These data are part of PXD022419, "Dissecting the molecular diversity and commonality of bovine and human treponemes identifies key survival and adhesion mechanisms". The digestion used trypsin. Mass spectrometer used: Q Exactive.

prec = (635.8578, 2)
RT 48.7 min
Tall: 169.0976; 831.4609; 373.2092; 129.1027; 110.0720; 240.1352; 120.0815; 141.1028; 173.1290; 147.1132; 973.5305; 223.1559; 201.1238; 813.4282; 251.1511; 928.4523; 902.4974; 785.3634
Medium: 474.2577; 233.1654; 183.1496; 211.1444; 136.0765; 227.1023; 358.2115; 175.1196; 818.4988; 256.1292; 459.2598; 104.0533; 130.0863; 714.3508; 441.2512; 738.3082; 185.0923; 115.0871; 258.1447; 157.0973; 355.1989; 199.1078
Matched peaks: 147.1132 [y1+], 373.2092 [y3+], 474.2577 [y4+], 831.4609 [y7+], 902.4974 [y8+], 973.5305 [y9+], 201.1238 [b2+], 129.1027 [y1-H2O+], 130.0863 [y1-NH3+], 258.1447 [y2-H2O+], 355.1989 [y3-H2O+], 173.1290 [a2+], 240.1352 [internal PAA], 256.1292 [internal SPA], 358.2115 [internal PLF], 459.2598 [internal PLFT], 120.0815 [immonium F]
Rank 1: ISPAAPLFTPEK
ID confidence: firm
Modifications: none
Elemental formula: C60H95N13O17
Theoretical neutral mass: 1269.6969 Da
Precursor mass error: +3.3 ppm
Matched intensity: 51%
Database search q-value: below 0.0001
Neutral mass: 1269.701 Da